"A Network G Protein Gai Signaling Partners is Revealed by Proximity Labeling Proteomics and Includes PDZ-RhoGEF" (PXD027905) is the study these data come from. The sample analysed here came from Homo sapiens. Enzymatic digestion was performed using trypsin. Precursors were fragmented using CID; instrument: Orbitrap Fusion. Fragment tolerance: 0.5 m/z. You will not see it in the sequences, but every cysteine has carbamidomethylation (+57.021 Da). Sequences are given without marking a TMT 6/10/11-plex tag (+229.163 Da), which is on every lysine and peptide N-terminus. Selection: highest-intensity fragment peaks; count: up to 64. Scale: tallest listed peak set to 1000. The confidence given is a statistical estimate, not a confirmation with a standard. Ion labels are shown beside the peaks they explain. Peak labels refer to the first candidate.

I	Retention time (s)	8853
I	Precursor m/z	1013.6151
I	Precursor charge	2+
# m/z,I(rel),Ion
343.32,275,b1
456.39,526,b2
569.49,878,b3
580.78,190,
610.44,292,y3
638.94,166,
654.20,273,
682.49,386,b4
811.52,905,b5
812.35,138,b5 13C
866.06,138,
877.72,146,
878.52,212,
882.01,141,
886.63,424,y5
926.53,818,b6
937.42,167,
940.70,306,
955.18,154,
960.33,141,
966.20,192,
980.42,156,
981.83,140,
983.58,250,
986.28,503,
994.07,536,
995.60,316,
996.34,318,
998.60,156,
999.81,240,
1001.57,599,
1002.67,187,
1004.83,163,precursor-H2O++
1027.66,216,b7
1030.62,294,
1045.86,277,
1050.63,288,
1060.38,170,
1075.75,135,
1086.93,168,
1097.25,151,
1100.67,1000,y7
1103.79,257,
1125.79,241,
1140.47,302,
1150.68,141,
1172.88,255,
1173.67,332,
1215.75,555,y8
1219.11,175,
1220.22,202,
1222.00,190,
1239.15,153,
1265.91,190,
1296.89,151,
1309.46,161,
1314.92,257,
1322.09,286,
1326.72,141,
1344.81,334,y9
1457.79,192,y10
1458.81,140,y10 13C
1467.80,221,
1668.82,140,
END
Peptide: LIILEN(deam)TIYLFSK
Certainty: near certain, 99%
Molecular formula: C92[13C]8H162N16[15N]2O25
Error: -0.5 ppm
Matched intensity: 40%
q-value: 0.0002
Protein match: Methylcrotonoyl-CoA carboxylase subunit alpha, mitochondrial (MCCC1, Q96RQ3)
Residues: 611-623
Organism: Homo sapiens
Observed mass: 2025.216 Da